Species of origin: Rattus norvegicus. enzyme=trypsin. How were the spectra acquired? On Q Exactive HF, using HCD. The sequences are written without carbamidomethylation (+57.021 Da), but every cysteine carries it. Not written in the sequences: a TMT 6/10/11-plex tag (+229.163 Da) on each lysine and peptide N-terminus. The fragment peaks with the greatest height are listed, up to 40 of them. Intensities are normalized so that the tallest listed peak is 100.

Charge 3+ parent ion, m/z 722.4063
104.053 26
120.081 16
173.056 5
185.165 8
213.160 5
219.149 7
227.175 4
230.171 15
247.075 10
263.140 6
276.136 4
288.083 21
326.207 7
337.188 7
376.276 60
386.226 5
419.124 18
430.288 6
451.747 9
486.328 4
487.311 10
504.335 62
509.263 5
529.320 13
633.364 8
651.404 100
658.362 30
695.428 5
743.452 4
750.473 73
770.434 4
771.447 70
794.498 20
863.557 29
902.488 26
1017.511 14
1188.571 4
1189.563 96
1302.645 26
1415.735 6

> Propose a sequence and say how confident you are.
ALDELMDGDIIVFQK (secure)

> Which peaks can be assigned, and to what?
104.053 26 imm. M
120.081 16 imm. F
173.056 5 int. DG
185.165 8 int. IV-CO
213.160 5 int. IV
219.149 7 ?
227.175 4 int. II
230.171 15 tag ion
247.075 10 int. MD
263.140 6 ?
276.136 4 int. FQ
288.083 21 int. DGD
326.207 7 y3²⁺
337.188 7 ?
376.276 60 y1
386.226 5 ?
419.124 18 int. MDGD
430.288 6 ?
451.747 9 ?
486.328 4 y2-H2O
487.311 10 y2-NH3
504.335 62 y2
509.263 5 ?
529.320 13 b3
633.364 8 ?
651.404 100 y3
658.362 30 b4
695.428 5 ?
743.452 4 a5
750.473 73 y4
770.434 4 ?
771.447 70 b5
794.498 20 ?
863.557 29 y5
902.488 26 b6
1017.511 14 b7
1188.571 4 ?
1189.563 96 b9
1302.645 26 b10
1415.735 6 b11

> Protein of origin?
Ubiquitin carboxyl-terminal hydrolase 7 (Usp7, Q4VSI4), residues 757 to 771.

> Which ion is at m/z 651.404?
The m/z 651.404 peak is y3, meaning the last 3 residues (FQK), charge 1+.

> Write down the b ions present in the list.
b3, b4, b5, b6, b7, b9, b10 and b11.